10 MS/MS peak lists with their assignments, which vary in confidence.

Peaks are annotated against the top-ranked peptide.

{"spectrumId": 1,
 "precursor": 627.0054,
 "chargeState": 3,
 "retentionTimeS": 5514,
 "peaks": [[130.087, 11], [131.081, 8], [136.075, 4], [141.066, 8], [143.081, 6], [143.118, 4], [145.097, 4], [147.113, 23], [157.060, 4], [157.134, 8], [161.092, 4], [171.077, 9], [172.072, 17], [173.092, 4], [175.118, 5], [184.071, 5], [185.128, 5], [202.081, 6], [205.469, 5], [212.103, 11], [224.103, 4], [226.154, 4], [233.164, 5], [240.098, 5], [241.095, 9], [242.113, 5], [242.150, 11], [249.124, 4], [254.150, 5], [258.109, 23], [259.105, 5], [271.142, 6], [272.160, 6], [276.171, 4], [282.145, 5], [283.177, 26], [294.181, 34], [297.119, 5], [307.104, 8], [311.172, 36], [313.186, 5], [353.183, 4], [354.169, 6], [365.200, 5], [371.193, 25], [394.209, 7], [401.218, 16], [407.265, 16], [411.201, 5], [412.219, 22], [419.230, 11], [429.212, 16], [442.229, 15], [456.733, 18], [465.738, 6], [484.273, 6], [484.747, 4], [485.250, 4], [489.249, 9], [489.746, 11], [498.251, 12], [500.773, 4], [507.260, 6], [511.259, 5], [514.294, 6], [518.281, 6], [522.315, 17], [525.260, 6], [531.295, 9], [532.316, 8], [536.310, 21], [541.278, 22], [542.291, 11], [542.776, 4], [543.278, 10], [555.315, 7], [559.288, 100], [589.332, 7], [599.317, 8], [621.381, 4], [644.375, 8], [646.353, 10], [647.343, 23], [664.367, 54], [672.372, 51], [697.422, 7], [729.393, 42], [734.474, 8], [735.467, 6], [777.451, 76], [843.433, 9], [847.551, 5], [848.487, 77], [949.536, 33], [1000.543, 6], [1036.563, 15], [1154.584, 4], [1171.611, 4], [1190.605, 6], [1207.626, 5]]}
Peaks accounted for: none made
Best candidate: no confident match

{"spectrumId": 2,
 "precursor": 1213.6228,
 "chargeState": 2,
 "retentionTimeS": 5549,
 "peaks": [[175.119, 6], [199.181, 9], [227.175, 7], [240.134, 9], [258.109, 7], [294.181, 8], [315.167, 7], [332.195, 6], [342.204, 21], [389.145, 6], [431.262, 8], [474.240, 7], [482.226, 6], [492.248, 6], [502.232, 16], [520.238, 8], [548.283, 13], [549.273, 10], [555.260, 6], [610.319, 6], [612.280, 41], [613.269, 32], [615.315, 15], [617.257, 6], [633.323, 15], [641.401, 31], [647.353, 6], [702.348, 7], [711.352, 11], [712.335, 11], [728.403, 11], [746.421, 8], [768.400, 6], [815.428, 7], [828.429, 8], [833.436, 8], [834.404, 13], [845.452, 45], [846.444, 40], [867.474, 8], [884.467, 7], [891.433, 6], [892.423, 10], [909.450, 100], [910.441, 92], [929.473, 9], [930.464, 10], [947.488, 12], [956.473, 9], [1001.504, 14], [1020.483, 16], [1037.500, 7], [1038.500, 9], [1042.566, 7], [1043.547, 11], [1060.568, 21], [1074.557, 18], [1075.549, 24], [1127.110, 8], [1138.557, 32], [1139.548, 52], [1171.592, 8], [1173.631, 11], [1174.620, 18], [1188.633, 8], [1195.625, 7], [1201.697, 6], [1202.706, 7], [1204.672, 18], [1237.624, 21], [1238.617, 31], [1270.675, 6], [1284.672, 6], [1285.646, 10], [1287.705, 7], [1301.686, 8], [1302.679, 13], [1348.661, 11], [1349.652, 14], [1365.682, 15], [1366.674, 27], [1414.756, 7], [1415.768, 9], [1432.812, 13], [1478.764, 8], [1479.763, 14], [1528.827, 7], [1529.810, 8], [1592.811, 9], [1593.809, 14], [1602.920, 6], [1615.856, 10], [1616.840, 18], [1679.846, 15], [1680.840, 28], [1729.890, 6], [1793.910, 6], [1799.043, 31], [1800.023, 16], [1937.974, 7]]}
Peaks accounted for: none made
Best candidate: unassigned

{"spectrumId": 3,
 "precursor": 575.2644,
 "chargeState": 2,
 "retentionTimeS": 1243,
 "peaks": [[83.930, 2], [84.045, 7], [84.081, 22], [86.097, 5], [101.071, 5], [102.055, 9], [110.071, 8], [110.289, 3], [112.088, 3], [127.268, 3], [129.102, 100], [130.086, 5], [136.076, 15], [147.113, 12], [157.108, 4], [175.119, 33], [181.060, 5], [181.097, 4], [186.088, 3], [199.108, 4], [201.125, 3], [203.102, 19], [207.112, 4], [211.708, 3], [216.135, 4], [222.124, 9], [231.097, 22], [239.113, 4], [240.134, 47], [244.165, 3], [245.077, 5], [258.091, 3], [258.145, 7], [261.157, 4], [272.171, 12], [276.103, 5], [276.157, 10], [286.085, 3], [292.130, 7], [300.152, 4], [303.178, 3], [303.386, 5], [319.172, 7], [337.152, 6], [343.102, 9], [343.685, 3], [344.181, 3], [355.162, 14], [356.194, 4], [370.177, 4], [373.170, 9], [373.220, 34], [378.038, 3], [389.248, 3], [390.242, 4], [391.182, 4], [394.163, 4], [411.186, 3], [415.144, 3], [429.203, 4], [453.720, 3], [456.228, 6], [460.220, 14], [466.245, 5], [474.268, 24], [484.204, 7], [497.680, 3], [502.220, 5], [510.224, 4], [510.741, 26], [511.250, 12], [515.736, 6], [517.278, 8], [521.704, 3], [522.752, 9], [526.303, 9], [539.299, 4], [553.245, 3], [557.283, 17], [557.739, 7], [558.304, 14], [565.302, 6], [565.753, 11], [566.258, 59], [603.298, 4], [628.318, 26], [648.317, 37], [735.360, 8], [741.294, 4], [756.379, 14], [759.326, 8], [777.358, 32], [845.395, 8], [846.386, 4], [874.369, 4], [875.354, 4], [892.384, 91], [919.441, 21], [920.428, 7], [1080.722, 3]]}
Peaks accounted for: none made
Best candidate: not identified

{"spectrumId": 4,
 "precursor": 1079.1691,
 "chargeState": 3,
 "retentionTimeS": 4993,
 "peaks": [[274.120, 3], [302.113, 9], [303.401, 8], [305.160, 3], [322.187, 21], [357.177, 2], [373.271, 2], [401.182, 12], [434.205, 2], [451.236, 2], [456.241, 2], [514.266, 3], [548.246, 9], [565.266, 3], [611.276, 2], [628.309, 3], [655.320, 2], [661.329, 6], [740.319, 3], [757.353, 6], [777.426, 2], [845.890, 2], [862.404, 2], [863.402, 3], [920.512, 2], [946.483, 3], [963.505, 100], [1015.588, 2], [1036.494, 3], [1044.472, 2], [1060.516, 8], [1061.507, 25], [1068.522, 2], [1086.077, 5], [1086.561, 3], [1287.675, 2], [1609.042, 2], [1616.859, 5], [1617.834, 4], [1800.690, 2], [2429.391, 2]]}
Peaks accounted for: none made
Best candidate: unidentified

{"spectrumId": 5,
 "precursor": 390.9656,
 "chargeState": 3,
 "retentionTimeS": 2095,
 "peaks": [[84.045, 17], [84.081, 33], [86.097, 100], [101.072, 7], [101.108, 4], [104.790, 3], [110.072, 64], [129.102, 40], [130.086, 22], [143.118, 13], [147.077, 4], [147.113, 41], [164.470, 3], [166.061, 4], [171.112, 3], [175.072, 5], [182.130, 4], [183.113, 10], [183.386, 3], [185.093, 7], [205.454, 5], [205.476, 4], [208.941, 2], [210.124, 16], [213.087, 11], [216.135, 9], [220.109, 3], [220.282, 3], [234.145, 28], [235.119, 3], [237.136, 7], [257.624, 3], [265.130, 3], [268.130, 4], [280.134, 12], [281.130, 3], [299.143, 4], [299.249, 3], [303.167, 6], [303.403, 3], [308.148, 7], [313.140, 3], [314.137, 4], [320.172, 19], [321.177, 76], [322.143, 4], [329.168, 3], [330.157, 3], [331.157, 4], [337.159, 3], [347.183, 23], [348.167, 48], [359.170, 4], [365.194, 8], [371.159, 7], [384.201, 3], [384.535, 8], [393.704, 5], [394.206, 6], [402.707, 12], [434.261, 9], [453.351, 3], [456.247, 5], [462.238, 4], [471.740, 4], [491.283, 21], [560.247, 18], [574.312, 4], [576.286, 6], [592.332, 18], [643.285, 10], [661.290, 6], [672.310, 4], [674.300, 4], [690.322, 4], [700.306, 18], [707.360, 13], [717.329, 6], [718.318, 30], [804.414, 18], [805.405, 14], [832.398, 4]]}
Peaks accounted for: none made
Best candidate: none found

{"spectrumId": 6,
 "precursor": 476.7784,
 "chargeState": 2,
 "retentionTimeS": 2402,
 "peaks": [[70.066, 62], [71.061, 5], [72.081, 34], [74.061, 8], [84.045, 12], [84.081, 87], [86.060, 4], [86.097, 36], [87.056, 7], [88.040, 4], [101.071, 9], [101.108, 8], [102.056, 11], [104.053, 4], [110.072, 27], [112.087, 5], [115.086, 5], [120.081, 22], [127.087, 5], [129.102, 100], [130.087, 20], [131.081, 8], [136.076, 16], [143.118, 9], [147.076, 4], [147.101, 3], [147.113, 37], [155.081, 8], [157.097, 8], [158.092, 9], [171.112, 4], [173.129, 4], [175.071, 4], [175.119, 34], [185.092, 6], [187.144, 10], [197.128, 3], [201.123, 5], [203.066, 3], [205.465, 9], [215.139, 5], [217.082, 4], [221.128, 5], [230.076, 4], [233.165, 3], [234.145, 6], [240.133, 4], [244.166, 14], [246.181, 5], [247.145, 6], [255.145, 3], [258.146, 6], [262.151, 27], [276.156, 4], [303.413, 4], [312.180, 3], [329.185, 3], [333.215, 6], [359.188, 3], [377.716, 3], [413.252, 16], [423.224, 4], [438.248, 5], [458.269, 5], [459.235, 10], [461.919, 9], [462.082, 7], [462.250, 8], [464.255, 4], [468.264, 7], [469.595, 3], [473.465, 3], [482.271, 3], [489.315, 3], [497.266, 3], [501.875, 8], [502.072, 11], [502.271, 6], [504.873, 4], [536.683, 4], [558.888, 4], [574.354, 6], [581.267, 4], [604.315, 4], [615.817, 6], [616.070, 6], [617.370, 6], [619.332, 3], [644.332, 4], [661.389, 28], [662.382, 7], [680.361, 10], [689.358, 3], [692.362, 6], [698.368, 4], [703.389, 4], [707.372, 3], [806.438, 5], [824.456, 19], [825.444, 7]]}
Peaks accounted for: 72.081 is immonium V, 84.081 is immonium K-NH3, 86.097 is immonium L/I, 101.108 is a1+, 129.102 is y1-H2O+, 130.087 is y1-NH3+, 136.076 is immonium Y, 147.113 is y1+, 215.139 is y4-NH3++, 246.181 is y2+, 329.185 is int. SGAL, 333.215 is y3+, 468.264 is prec-NH3++, 574.354 is y6+, 661.389 is y7+, 689.358 is b7-H2O+, 707.372 is b7+, 806.438 is b8+, 824.456 is y8+
Best candidate: KYSGALSVK (prob. 85%)

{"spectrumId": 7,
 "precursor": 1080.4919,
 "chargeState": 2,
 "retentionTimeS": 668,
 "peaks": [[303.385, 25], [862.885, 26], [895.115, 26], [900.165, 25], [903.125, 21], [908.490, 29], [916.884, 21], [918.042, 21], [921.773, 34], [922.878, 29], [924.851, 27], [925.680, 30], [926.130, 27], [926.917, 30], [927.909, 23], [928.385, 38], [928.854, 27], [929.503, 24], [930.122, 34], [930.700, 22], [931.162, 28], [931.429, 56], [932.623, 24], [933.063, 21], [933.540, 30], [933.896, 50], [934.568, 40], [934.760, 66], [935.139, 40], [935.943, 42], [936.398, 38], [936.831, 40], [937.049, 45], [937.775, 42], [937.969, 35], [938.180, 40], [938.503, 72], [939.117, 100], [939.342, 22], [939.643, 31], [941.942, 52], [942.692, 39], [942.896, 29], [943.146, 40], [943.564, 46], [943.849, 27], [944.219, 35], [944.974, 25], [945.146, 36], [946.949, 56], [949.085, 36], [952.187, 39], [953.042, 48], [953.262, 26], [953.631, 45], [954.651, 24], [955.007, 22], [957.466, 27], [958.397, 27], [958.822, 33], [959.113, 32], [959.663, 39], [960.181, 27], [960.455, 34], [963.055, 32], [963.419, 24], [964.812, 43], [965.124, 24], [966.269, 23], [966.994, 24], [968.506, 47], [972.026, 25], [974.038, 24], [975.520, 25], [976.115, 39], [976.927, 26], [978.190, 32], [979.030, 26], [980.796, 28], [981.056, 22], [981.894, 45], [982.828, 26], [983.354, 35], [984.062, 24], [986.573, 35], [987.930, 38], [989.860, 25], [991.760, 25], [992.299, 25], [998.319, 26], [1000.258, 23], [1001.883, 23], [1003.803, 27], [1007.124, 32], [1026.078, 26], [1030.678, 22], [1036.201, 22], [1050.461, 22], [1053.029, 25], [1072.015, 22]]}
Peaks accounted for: none made
Best candidate: not identified

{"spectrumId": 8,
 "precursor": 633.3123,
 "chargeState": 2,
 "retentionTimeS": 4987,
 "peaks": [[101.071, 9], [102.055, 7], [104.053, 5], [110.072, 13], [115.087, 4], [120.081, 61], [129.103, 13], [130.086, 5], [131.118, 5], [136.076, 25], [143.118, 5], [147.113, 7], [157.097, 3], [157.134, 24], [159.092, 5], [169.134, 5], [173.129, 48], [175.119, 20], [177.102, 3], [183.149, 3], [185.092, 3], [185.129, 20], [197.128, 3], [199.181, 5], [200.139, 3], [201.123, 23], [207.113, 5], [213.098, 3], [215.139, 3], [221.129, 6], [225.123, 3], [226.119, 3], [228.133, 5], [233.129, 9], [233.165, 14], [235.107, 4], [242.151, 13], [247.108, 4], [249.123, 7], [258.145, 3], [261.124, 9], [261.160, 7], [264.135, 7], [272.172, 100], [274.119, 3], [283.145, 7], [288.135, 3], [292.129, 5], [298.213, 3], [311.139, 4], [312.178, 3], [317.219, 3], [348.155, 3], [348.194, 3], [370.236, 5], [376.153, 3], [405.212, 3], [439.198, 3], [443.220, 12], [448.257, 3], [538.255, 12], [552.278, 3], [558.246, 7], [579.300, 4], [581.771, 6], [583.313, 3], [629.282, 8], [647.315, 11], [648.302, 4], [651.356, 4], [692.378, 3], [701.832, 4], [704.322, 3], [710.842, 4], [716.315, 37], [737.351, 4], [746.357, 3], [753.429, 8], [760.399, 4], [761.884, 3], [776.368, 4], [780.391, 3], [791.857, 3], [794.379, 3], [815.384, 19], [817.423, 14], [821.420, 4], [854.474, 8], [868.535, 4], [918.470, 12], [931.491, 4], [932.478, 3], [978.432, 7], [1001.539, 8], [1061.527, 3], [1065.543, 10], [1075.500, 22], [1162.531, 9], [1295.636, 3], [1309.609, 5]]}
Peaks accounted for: none made
Best candidate: unknown

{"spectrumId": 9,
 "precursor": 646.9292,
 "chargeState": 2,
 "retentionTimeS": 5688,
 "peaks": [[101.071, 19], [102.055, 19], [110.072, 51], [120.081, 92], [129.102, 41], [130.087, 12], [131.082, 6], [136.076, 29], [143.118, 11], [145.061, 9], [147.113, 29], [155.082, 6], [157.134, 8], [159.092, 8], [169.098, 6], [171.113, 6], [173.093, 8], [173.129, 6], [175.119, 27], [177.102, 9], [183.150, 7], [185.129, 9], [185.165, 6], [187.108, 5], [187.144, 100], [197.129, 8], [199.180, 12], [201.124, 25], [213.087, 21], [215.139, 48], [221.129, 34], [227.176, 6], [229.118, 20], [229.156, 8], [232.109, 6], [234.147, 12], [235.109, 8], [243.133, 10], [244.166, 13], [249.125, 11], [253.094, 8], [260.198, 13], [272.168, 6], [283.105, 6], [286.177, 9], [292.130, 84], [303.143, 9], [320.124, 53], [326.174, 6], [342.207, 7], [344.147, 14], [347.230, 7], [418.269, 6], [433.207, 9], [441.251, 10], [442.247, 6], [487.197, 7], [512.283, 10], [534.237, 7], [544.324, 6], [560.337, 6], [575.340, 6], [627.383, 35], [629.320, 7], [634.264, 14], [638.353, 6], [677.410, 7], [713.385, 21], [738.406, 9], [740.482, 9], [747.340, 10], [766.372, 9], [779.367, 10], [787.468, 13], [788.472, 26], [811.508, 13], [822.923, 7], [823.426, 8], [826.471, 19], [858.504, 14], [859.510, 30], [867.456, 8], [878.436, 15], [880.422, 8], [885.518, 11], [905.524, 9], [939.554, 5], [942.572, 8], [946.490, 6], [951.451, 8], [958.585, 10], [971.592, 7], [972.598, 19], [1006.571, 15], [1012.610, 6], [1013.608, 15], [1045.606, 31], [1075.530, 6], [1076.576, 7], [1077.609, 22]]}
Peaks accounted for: none made
Best candidate: unassigned

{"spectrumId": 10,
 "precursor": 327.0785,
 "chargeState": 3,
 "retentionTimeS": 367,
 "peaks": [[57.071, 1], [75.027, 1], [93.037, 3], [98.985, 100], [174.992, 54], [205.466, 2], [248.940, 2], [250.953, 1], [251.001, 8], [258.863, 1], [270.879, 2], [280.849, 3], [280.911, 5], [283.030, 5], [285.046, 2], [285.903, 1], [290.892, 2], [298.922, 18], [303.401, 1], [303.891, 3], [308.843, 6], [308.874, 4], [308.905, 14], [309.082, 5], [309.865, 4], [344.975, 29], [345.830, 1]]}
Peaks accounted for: none made
Best candidate: unknown

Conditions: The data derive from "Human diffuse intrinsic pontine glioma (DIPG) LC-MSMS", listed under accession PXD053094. Sample from Homo sapiens. Sample conditions: material: anti-Flag immunoprecipitate from whole-cell lysate; extract: Flag affinity pull-down, SDS-PAGE gel bands. Proteolysis: trypsin. Mass spectrometer: Q Exactive HF. Fragmentation method: HCD.